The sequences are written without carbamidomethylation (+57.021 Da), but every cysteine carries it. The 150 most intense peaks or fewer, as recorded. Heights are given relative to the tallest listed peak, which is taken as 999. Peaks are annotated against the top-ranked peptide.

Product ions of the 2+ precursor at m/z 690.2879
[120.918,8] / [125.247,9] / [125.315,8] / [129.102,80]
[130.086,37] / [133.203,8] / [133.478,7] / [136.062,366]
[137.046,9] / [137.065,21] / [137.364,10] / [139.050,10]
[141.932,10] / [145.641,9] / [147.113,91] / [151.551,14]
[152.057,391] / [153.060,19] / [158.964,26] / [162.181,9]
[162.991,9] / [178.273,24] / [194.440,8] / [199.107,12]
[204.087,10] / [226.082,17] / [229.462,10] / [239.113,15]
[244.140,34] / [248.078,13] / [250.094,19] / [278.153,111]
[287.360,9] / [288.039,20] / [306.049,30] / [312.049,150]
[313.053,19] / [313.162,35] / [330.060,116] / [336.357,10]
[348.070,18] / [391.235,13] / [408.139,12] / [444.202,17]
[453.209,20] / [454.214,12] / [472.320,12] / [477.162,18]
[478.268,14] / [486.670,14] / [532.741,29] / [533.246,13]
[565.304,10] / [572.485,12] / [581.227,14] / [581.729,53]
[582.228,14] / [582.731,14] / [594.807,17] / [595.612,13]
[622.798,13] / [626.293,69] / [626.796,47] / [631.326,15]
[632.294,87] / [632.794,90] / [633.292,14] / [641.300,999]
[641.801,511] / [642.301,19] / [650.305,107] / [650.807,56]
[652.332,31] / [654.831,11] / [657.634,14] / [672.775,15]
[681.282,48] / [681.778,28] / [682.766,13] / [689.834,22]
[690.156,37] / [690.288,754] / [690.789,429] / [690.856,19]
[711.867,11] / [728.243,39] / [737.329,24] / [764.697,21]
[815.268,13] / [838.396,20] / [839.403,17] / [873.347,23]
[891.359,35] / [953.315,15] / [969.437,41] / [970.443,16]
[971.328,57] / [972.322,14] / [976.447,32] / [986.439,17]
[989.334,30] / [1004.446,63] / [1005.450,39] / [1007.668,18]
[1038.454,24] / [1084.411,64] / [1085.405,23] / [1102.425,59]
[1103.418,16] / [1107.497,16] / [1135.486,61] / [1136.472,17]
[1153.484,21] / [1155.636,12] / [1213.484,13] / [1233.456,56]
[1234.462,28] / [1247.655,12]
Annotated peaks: 129.10 -> y(1)-H2O+ | 130.09 -> y(1)-NH3+ | 147.11 -> y(1)+ | 244.14 -> b(2)+ | 278.15 -> y(2)+ | 313.16 -> b(3)-H3PO4+ | 391.24 -> y(3)+ | 408.14 -> b(7)++ | 444.20 -> b(4)-H3PO4+ | 478.27 -> y(4)+ | 565.30 -> y(5)+ | 641.30 -> precursor-H3PO4++ | 641.80 -> precursor-H3PO4++ M+1 | 642.30 -> precursor-H3PO4++ M+2 | 652.33 -> y(6)+ | 681.28 -> precursor-H2O++ | 681.78 -> precursor-H2O++ M+1 | 690.29 -> precursor++ | 690.79 -> precursor++ M+1 | 728.24 -> b(6)+ | 815.27 -> b(7)+ | 838.40 -> y(8)+ | 839.40 -> y(8)+ M+1 | 891.36 -> b(9)-H3PO4+ | 969.44 -> y(9)+ | 970.44 -> y(9)+ M+1 | 971.33 -> b(9)-H2O+ | 972.32 -> b(9)-H2O+ M+1 | 989.33 -> b(9)+ | 1004.45 -> b(10)-H3PO4+ | 1005.45 -> b(10)-H3PO4+ M+1 | 1038.45 -> y(10)-H3PO4+ | 1084.41 -> b(10)-H2O+ | 1085.41 -> b(10)-H2O+ M+1 | 1102.43 -> b(10)+ | 1103.42 -> b(10)+ M+1 | 1135.49 -> b(11)-H3PO4+ | 1136.47 -> b(11)-H3PO4+ M+1 | 1233.46 -> b(11)+ | 1234.46 -> b(11)+ M+1
Peptide candidates:
1. RSS[Phospho]MGESSSLMK: 0.90
2. RS[Phospho]SMGESSSLMK: 0.05
Same sequence; the site is what is uncertain.
Molecular formula: C50H91N16O23PS2 | Calculated monoisotopic mass: 1378.5622 Da | Precursor mass error: -0.7 ppm | Matched intensity: 61% | Bonds covered: 9 of 11 | Neutral mass: 1378.561 Da | Residues the ladder does not order: R1-S2, G5-E6

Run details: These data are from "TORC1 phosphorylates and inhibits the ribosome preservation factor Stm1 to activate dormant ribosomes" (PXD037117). Species in the dataset: Saccharomyces cerevisiae and Homo sapiens. Sample conditions: extract: phosphopeptides (Fe(III)-IMAC enrichment). For these measurements the instrument was Orbitrap Fusion Lumos.